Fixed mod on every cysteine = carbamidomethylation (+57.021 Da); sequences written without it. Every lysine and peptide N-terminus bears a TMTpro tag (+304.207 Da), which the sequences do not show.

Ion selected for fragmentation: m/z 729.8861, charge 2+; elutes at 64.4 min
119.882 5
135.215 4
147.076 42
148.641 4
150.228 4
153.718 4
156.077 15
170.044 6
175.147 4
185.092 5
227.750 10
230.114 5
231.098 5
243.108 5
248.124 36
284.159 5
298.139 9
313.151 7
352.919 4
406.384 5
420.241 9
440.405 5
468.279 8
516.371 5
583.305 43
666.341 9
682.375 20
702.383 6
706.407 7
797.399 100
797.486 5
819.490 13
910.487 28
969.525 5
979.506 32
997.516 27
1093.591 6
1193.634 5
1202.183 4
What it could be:
1. YDVDLSLTTQ	99%
Formula: C58[13C]7H104N12[15N]2O23
Calculated mass: 1457.7574 Da
Precursor error: +0.1 ppm
Intensity explained: 68%
Bond coverage: 8 of 9
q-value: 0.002
Protein match: Protein SON (SON, P18583)
Taxon: Homo sapiens
Residues the ladder does not order: L7-T8
What each peak is:
147.076 y(1)
230.114 y(2)-H2O
231.098 y(2)-NH3
248.124 y(2)
468.279 b(1)
583.305 b(2)
682.375 b(3)
797.399 b(4)
910.487 b(5)
969.525 a(6)
979.506 b(6)-H2O
997.516 b(6)
1193.634 b(8)-H2O

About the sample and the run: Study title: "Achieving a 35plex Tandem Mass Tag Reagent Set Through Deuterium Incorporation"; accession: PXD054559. The material is from Homo sapiens. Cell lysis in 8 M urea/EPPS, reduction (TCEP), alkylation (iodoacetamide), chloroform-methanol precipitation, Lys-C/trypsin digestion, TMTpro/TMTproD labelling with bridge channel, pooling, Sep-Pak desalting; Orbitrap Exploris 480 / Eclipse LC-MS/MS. Conditions of this sample: material: cells. Digested with trypsin. Fragmentation method: HCD.